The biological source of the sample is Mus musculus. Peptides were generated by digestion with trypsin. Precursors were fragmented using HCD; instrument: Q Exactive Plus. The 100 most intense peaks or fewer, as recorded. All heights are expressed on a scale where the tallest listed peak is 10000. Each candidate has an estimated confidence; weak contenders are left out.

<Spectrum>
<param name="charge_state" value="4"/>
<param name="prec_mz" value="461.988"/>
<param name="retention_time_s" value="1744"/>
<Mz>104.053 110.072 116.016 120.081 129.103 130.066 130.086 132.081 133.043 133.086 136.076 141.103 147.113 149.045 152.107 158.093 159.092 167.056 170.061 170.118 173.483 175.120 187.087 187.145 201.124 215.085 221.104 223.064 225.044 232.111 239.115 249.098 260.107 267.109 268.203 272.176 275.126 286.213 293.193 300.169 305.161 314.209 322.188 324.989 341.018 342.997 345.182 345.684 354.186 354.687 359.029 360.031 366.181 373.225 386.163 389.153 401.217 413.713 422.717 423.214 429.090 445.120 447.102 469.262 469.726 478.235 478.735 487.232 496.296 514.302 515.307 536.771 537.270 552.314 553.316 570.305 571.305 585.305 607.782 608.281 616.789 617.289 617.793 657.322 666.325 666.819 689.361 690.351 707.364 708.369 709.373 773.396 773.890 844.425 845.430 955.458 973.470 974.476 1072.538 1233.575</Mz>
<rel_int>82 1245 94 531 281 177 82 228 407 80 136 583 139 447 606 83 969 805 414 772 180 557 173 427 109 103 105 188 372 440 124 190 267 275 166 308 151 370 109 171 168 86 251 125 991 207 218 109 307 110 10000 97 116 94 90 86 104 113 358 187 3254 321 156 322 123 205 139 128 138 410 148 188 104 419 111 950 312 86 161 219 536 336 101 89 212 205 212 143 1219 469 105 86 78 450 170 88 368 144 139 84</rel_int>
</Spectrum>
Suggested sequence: LWK[hydroxyisobutyryl]VC[Carbamidomethyl]VEHHTFFR
Confidence: 90%
Competing matches: none
Modified residues: hydroxyisobutyrylation on K3 and carbamidomethylation on C5
Molecular formula: C87H125N23O20S
Share of listed intensity explained: 36%
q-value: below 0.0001
Neutral mass: 1843.923 Da
Residues whose order the peaks leave open: L1-W2
Peak annotations:
110.072 → imm. H
120.081 → imm. F
133.043 → imm. C(cam)
158.093 → y1-NH3
159.092 → imm. W
175.120 → y1
272.176 → a2
300.169 → b2
305.161 → y2-NH3
322.188 → y2
345.182 → y5-H2O²⁺
345.684 → y5-H2O²⁺+i
354.186 → y5²⁺
354.687 → y5²⁺+i
366.181 → int. VEH
389.153 → int. C[Carbamidomethyl]VE
413.713 → y6-H2O²⁺
422.717 → y6²⁺
469.262 → y3
478.235 → y7-H2O²⁺
478.735 → y7-H2O²⁺+i
487.232 → y7²⁺
496.296 → b3-H2O
514.302 → b3
515.307 → b3+i
536.771 → y8²⁺
537.270 → y8²⁺+i
570.305 → y4
571.305 → y4+i
607.782 → y9-H2O²⁺
608.281 → y9-NH3²⁺
616.789 → y9²⁺
617.289 → y9²⁺+i
617.793 → y9²⁺+2i
657.322 → y10-H2O²⁺
666.325 → y10²⁺
689.361 → y5-H2O
707.364 → y5
708.369 → y5+i
709.373 → y5+2i
773.396 → b5
844.425 → y6
845.430 → y6+i
955.458 → y7-H2O
973.470 → y7
974.476 → y7+i
1072.538 → y8